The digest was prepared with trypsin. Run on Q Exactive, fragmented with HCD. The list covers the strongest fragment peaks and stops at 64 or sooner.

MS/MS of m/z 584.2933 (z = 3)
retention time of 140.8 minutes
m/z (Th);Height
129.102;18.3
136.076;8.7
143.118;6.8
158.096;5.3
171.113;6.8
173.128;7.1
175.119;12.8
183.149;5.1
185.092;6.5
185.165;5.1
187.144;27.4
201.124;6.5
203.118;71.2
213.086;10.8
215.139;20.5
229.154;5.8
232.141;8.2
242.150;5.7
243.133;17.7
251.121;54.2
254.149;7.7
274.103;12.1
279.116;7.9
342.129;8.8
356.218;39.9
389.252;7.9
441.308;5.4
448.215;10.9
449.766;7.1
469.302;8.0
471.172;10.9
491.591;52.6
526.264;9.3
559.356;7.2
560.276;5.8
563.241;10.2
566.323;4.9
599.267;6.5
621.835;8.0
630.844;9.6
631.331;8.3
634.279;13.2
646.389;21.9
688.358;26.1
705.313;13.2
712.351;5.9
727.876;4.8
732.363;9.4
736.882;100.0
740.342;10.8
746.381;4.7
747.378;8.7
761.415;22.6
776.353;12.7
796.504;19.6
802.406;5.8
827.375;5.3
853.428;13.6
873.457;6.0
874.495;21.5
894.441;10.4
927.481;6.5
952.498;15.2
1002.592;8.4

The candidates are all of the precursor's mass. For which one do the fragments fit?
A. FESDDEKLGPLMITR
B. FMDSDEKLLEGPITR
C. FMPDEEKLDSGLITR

The answer is C.

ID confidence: 0.99
Peak assignments: {"y1": 175.12, "a2": 251.12, "b2": 279.12, "int. PDE": 342.13, "y3": 389.25, "int. PDEE": 471.17, "y13 3+": 491.59, "y5": 559.36, "y10 2+": 566.32, "int. PDEEK": 599.27, "y11-H2O 2+": 621.84, "y11 2+": 630.84, "y6": 646.39, "y12 2+": 688.36, "int. PDEEKL": 712.35, "y13-H2O 2+": 727.88, "y13 2+": 736.88, "y7": 761.42, "y14 2+": 802.41, "y8": 874.50, "y9": 1002.59}